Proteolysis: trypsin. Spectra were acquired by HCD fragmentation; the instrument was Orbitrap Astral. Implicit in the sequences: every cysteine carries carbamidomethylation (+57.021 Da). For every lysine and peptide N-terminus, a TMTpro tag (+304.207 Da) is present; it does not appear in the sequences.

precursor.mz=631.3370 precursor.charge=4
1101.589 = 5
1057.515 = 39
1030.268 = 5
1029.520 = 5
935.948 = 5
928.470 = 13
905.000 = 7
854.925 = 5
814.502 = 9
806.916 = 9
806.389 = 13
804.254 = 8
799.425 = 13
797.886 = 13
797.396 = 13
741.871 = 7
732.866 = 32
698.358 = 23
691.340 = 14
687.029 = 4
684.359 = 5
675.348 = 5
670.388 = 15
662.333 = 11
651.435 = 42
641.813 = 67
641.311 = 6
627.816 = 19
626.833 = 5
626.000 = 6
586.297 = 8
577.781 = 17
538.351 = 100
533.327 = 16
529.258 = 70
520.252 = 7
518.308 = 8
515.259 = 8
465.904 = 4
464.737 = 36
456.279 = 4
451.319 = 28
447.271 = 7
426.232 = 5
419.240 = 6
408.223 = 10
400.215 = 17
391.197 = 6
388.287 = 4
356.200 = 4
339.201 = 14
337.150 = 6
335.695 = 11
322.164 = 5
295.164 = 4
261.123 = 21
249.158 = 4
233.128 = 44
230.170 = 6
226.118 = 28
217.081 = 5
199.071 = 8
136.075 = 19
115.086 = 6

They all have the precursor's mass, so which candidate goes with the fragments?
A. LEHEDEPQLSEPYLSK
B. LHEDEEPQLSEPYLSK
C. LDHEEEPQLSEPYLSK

Option C: LDHEEEPQLSEPYLSK. Match counts for b and y ions: 15 for A, 17 for B and 20 for C.

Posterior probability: 99%
Annotated peaks: 538.35 y2; 529.26 b6^2; 641.81 b8^2; 233.13 internal PY-CO; 651.44 y3; 1057.52 b6; 464.74 b5^2; 732.87 b10-H2O^2; 226.12 internal PQ; 451.32 y1; 698.36 b9^2; 261.12 internal PY; 136.08 immonium Y; 400.22 b4^2; 577.78 b7^2; 533.33 b2; 670.39 b3; 339.20 internal PQL; 799.43 b4; 797.40 b11-H2O^2; 928.47 b5; 806.39 b11^2; 797.89 b11-NH3^2; 335.70 b3^2; 814.50 y4; 199.07 internal SE-H2O; 447.27 y5-H2O^2; 741.87 b10^2; 520.25 b6-H2O^2; 626.83 precursor-H2O^4; 426.23 internal PQLS; 854.93 b12^2; 1029.52 a6; 217.08 internal SE; 456.28 y5^2